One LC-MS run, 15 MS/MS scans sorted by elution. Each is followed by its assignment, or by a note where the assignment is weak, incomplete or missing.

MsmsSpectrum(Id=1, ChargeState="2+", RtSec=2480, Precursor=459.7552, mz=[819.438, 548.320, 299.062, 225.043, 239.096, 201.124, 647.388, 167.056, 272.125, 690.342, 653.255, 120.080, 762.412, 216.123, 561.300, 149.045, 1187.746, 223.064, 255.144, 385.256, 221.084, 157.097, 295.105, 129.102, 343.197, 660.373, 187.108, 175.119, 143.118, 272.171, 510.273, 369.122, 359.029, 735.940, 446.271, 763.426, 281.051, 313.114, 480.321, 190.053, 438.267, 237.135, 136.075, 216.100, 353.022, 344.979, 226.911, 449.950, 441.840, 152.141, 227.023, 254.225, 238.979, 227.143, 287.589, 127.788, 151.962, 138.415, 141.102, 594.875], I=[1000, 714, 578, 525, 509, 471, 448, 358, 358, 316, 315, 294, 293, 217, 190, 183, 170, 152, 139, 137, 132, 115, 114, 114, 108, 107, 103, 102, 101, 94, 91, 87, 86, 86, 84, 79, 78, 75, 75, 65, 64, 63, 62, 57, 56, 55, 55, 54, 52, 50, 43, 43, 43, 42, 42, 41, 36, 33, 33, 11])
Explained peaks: a2 (129.102); immonium Y (136.075); b2 (157.097); y1 (175.119); y2-NH3 (255.144); b3 (272.125); y2 (272.171); y3 (385.256); y4 (548.320); y5 (647.388); y6 (762.412); y7 (819.438)
Putative peptide: VGDVYIPR, probability 0.99
PTMs: none
Theoretical neutral mass: 917.4971 Da
Bond coverage: 7 of 7
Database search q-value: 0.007

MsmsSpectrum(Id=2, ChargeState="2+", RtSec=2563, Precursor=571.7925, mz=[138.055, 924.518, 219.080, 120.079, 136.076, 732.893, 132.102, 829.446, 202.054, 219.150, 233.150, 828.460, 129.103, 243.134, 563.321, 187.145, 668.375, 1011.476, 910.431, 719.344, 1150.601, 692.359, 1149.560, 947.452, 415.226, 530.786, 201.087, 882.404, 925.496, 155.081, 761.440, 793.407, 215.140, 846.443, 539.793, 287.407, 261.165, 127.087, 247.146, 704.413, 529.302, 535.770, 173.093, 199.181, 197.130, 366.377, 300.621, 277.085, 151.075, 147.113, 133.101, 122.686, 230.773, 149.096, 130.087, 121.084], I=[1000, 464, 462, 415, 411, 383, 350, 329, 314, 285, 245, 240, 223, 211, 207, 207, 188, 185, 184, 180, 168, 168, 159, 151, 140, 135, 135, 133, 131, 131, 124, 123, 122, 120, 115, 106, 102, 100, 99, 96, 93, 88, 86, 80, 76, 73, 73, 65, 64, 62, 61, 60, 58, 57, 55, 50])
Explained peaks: y1 (132.102); immonium Y (136.076); b2-CH4SO (155.081); y2-H2O (215.140); b2 (219.080); y2 (233.150); precursor-CH4SO 2+ (539.793); y6 (704.413); y7 (761.440); b8 (910.431); y8 (924.518); b9 (1011.476)
Putative peptide: AM(+15.99)YGTKLETI, probability 0.90
PTMs: oxidation on M2
Theoretical neutral mass: 1141.5689 Da
Bond coverage: 5 of 9
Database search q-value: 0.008

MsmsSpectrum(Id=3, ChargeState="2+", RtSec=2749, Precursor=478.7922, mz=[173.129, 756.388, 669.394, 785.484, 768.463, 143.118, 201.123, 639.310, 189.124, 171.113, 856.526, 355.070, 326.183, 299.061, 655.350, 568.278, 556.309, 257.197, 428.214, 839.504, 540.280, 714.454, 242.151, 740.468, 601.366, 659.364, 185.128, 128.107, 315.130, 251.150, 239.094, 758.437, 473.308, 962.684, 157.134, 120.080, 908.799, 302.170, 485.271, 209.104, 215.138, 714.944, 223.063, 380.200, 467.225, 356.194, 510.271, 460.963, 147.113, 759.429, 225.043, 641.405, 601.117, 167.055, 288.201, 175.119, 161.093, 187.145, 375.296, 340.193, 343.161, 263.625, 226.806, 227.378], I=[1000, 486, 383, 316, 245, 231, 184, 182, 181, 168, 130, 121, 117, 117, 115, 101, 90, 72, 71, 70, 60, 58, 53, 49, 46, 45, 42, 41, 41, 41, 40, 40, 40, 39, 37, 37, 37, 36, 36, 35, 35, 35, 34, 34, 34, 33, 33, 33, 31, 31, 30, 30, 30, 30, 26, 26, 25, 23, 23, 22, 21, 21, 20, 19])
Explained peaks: no assignments
Putative peptide: no peptide assigned

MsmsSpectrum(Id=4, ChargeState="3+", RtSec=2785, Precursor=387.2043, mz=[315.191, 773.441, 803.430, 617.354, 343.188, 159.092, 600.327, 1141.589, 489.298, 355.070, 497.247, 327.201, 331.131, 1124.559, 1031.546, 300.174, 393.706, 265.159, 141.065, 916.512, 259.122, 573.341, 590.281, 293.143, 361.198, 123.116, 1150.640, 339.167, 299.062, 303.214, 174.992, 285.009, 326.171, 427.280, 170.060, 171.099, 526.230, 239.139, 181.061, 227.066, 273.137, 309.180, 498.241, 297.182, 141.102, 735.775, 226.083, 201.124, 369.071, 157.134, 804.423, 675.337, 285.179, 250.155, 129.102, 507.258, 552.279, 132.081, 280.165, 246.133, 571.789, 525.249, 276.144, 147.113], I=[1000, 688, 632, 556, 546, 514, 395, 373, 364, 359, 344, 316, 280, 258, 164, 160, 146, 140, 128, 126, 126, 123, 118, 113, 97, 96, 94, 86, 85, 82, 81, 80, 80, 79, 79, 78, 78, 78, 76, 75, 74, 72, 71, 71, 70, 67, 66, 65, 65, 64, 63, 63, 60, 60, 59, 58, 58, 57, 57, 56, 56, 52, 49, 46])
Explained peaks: y1-H2O (129.102); y1 (147.113); immonium W (159.092); b2-H2O (226.083); b2-NH3 (227.066); y2 (303.214); y4 2+ (309.180); b3-H2O (339.167); y5-NH3 2+ (393.706); y3 (489.298); b7-H2O 2+ (498.241); b7 2+ (507.258); b4-H2O (525.249); b4-NH3 (526.230); y4-NH3 (600.327); y4 (617.354); y5 (803.430); y6 (916.512); y7 (1031.546)
Putative peptide: QDLWQWRK, probability 0.99
PTMs: none
Theoretical neutral mass: 1158.5934 Da
Bond coverage: 7 of 7
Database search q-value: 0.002

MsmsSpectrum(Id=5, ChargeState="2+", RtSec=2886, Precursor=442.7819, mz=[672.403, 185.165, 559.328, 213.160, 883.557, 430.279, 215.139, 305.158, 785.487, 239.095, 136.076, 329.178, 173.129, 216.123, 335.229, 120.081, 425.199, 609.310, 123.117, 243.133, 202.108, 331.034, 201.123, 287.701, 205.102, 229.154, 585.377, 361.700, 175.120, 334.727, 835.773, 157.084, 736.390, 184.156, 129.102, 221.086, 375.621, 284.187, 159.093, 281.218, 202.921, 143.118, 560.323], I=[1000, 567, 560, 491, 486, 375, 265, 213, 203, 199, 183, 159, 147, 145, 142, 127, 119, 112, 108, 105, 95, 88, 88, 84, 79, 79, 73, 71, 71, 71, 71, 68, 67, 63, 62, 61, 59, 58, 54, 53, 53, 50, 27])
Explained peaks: y1 (175.120); a2 (185.165); b2 (213.160); int(LE-CO) (215.139); int(LE) (243.133); y4 (430.279); y5 (559.328); y6 (672.403); y7 (785.487)
Putative peptide: VLLEAAIR, probability 0.95
PTMs: none
Theoretical neutral mass: 883.5491 Da
Bond coverage: 5 of 7
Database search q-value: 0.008

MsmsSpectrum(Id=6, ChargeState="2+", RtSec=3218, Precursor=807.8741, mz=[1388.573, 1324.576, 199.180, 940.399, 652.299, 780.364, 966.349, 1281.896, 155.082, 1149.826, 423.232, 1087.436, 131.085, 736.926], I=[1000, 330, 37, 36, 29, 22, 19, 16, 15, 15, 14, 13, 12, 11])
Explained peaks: no assignments
Putative peptide: unknown

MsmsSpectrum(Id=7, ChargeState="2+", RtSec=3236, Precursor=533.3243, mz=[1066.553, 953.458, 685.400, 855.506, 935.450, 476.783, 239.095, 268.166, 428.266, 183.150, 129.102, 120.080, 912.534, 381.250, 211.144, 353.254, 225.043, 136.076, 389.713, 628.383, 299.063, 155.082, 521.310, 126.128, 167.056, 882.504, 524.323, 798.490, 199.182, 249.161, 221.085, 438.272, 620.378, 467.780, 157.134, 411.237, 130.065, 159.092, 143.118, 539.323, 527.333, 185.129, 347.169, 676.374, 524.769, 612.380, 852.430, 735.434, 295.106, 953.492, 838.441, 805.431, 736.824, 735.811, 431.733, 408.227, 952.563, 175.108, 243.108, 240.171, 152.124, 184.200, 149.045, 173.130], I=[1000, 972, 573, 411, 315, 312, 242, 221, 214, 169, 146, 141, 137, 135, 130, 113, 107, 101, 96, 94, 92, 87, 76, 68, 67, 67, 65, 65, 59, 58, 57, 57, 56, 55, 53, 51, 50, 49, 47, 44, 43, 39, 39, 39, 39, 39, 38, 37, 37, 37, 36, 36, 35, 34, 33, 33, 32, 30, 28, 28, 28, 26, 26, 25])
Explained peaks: a2 (183.150); b2 (211.144); a3 (240.171); b3 (268.166); a4 (353.254); b4 (381.250); b5 (438.272); y9-H2O 2+ (467.780); y9 2+ (476.783); precursor-H2O 2+ (524.323); y5 (628.383); y6 (685.400); y7 (798.490); y8 (855.506); y9 (952.563)
Putative peptide: LPGLGPREKV, probability 0.95
PTMs: none
Theoretical neutral mass: 1064.6342 Da
Bond coverage: 5 of 9
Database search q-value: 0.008

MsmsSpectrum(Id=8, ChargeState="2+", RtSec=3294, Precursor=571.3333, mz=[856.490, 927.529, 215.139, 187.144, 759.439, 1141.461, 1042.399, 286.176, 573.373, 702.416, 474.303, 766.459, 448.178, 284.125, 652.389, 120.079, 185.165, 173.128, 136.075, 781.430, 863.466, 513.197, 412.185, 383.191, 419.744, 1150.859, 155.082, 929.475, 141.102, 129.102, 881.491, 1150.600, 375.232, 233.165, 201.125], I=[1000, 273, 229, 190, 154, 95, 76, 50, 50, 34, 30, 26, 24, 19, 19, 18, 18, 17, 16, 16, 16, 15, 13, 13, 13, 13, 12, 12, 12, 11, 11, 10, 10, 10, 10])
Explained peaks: int(PG) (155.082); a2 (187.144); b2 (215.139); int(PGE) (284.125); b3 (286.176); int(PGEV) (383.191); y8-H2O 2+ (419.744); y4 (474.303); y5 (573.373); y6 (702.416); y7 (759.439); y8 (856.490); y9 (927.529)
Putative peptide: TLAPGEVLRSV, probability 0.99
PTMs: none
Theoretical neutral mass: 1140.6503 Da
Bond coverage: 6 of 10
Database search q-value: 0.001

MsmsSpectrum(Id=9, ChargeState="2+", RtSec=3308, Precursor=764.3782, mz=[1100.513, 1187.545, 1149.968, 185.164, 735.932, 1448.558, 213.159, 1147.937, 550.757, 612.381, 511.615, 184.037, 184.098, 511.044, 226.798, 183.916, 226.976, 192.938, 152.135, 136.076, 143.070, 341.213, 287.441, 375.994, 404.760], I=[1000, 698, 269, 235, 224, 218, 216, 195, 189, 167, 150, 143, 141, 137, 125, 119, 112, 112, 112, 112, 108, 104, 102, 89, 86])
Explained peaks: no assignments
Putative peptide: no peptide assigned

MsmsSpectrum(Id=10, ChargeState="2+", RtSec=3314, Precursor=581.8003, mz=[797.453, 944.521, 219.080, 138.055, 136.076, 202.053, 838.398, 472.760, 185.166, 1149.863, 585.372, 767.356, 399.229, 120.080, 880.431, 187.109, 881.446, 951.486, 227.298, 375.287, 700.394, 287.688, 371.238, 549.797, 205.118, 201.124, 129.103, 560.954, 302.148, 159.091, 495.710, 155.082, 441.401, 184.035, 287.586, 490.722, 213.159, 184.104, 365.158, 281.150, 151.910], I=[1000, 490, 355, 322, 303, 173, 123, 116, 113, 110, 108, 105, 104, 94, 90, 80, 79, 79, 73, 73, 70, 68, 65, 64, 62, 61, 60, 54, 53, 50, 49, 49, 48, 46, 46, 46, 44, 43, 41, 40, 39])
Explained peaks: immonium F (120.080); b2-CH4SO (155.082); b2 (219.080); b3-CH4SO (302.148); y3 (371.238); y7 2+ (399.229); y8 2+ (472.760); precursor-CH4SO 2+ (549.797); y5 (585.372); y6 (700.394); y7 (797.453); y8 (944.521)
Putative peptide: AM(+15.99)FPDTIPRV, probability 0.95
PTMs: oxidation on M2
Theoretical neutral mass: 1161.5852 Da
Bond coverage: 5 of 9
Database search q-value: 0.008

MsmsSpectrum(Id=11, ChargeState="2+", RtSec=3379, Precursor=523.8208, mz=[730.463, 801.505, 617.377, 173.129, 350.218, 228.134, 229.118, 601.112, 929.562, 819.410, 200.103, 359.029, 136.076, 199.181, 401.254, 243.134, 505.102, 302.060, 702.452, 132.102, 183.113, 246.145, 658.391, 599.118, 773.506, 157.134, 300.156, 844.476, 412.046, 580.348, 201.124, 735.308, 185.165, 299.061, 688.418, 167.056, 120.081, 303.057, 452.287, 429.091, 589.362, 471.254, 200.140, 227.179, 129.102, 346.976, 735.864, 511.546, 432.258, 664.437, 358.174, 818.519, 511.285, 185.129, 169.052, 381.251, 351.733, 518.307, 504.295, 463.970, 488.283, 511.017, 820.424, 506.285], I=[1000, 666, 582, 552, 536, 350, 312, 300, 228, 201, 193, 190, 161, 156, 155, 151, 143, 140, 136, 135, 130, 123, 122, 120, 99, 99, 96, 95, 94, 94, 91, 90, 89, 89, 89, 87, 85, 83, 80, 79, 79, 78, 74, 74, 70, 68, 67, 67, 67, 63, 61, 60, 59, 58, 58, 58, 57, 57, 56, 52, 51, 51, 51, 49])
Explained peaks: a2 (185.165); y2-H2O (228.134); y2-NH3 (229.118); y2 (246.145); y3-NH3 (300.156); b3 (350.218); int(PGLL) (381.251); b8 2+ (401.254); int(PGLLA) (452.287); b5 (504.295); int(PGLLAQ) (580.348); b6 (617.377); b7 (730.463); a8 (773.506); b8 (801.505); b9 (929.562)
Putative peptide: VLHPGLLAQV, probability 0.99
PTMs: none
Theoretical neutral mass: 1045.6284 Da
Bond coverage: 6 of 9
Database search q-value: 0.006

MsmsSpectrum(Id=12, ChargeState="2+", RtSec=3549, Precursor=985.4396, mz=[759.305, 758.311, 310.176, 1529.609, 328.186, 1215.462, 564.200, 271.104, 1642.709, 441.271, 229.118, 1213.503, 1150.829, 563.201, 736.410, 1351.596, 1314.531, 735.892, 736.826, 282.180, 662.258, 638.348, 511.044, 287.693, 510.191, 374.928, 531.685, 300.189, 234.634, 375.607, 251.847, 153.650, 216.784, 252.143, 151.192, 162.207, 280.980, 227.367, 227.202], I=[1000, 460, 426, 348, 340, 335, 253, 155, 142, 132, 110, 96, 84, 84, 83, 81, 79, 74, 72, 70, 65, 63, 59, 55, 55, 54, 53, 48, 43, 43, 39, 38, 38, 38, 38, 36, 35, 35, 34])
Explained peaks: b2 (229.118); y2 (271.104); a3 (300.189); b3-H2O (310.176); b3 (328.186); b4 (441.271); b6-H2O (638.348); y10 (1215.462); y11 (1314.531); y13 (1529.609); y14 (1642.709)
Putative peptide: (+42.01)-VSVINTVDTSHEDM(+15.99)IHD, probability 0.90
PTMs: acetylation on the N-terminus and oxidation on M14
Theoretical neutral mass: 1968.8735 Da
Bond coverage: 6 of 16
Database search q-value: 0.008

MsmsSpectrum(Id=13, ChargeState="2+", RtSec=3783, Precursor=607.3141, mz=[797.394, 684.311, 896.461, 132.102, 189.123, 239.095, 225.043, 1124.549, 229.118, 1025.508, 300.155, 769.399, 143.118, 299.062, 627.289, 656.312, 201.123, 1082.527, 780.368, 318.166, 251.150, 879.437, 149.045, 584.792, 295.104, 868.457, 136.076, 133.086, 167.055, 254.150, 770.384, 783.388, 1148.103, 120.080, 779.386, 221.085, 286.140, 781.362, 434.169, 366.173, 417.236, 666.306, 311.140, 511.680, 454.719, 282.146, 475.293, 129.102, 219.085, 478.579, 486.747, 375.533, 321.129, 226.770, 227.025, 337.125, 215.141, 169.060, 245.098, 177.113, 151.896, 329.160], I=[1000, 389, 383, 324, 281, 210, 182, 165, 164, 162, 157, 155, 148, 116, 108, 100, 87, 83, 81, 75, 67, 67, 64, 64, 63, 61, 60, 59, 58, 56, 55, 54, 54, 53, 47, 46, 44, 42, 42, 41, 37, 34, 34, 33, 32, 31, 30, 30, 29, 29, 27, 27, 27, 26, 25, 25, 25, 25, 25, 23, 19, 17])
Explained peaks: immonium F (120.080); y1 (132.102); y2 (189.123); int(VE-CO) (201.123); int(VE) (229.118); b2 (251.150); int(VEG) (286.140); y3-H2O (300.155); y3 (318.166); b3 (366.173); y4 (417.236); int(DNFG) (434.169); b5 (627.289); a6 (656.312); b6-H2O (666.306); b6 (684.311); a7 (769.399); b7-H2O (779.386); b7-NH3 (780.368); b7 (797.394); b8-NH3 (879.437); b8 (896.461); b9 (1025.508); b10 (1082.527)
Putative peptide: IHDNFGIVEGL, probability 0.99
PTMs: none
Theoretical neutral mass: 1212.6139 Da
Bond coverage: 8 of 10
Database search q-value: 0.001

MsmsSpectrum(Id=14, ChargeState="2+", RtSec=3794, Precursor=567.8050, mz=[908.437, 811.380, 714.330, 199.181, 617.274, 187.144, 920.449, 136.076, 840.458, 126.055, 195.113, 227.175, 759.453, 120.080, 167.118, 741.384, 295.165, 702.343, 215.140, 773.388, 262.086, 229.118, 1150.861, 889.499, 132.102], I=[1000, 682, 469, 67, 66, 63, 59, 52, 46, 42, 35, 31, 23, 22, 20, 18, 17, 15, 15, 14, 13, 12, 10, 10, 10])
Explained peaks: no assignments
Putative peptide: unassigned

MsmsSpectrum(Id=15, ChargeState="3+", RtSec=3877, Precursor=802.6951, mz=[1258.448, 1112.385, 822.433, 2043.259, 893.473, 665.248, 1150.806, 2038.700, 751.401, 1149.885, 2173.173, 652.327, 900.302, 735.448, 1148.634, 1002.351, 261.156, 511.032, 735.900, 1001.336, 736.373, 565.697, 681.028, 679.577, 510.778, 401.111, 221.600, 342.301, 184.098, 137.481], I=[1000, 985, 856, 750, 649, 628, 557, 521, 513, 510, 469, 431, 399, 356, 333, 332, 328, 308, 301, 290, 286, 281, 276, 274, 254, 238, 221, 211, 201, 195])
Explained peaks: no assignments
Putative peptide: none found

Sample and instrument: The sample was sourced from Homo sapiens. Immunopeptidomics of patient-derived diffuse intrinsic pontine glioma (DIPG) cell lines to find HLA class I-presented peptide targets for immunotherapy. Four HLA-A*02:01-positive cell lines were lysed and HLA complexes captured sequentially, first with the anti-HLA-A2 antibody BB7.2, then with the pan class I antibody W6/32, giving one run per antibody per line. Experimental condition: strain: SU-DIPG43; material: cultured cells; health: diffuse intrinsic pontine glioma; medium: tumor stem medium; extract: HLA-A2 peptide pull-down (BB7.2); method: Q Exactive Plus, nanoLC-MS/MS DDA. Note that the peptides were measured with no protease digestion.